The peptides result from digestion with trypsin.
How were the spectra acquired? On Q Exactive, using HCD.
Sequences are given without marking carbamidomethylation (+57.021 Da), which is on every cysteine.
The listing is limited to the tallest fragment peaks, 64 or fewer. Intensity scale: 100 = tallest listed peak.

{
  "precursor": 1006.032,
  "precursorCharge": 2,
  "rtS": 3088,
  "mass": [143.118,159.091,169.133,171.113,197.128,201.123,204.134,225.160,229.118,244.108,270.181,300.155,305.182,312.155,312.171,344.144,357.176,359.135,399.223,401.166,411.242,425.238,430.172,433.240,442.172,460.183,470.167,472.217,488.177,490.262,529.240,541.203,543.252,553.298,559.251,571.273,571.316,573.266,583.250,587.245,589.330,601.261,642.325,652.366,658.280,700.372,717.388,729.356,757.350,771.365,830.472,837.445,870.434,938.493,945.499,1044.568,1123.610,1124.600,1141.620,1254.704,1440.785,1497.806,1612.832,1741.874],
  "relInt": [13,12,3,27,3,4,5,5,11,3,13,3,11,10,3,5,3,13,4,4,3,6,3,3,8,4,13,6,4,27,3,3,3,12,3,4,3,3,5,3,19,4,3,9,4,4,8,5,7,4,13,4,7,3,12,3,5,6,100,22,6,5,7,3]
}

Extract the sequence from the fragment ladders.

Precursor (2+) at m/z 1006.032: neutral mass 2010.049 Da.

y series, C-terminal end first, starting from the mass of water plus a proton (19.018):
y2 204.134: +185.116 = a gap consistent with G + K
y3 305.182: +101.048 = T
y4 433.240: +128.058 = Q
y5 490.262: +57.022 = G
y6 589.330: +99.068 = V
y7 717.388: +128.058 = Q
y8 830.472: +113.084 = L/I
y9 945.499: +115.027 = D
y10 1044.568: +99.069 = V
y11 1141.620: +97.052 = P
y12 1254.704: +113.084 = L/I
y13 1440.785: +186.081 = W
y14 1497.806: +57.021 = G
y15 1612.832: +115.026 = a mass that would fit D
y16 1741.874: +129.042 = E
Step from the final y ion to the whole peptide (MH+): 269.18 = a gap consistent with L/I + R

We read the b series from the N-terminus, starting from a proton (1.007):
b2 171.113: +170.106 = a gap consistent with A + V, or G + L/I
b3 270.181: +99.068 = V
b4 399.223: +129.042 = E
b6 571.273: +172.050 = a gap consistent with D + G
b7 757.350: +186.077 = W
b8 870.434: +113.084 = L/I

Sequence with mass gaps: [gap 170.106]VE[gap 115.026]GWLPVDLQVGQT[gap 185.116]. Each L may be isoleucine.

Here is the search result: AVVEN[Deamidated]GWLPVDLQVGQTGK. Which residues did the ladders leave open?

The gap of 170.106 is AV, calculated 170.106.
The gap of 115.026 is N[Deamidated], calculated 115.027.
The gap of 185.116 is GK, calculated 185.116.
The peptide's calculated mass is 2010.042 Da.

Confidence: secure
Identified fragments: 143.118 = a(2), 159.091 = imm(W), 169.133 = int. PV-CO, 171.113 = b(2), 197.128 = int. PV, 201.123 = int. VE-CO, 204.134 = y(2), 229.118 = int. VE, 244.108 = int. GW, 270.181 = b(3), 305.182 = y(3), 312.155 = int. PVD, 344.144 = int. VEN[Deamidated], 357.176 = int. DLQ, 359.135 = int. N[Deamidated]GW, 399.223 = b(4), 401.166 = int. VEN[Deamidated]G, 425.238 = int. LPVD, 433.240 = y(4), 472.217 = int. N[Deamidated]GWL, 488.177 = int. EN[Deamidated]GW, 490.262 = y(5), 553.298 = int. PVDLQ, 571.273 = b(6), 571.316 = y(11)++, 589.330 = y(6), 652.366 = int. PVDLQV, 717.388 = y(7), 729.356 = a(7), 757.350 = b(7), 830.472 = y(8), 870.434 = b(8), 945.499 = y(9), 1044.568 = y(10), 1123.610 = y(11)-H2O, 1124.600 = y(11)-NH3, 1141.620 = y(11), 1254.704 = y(12), 1440.785 = y(13), 1497.806 = y(14), 1612.832 = y(15), 1741.874 = y(16)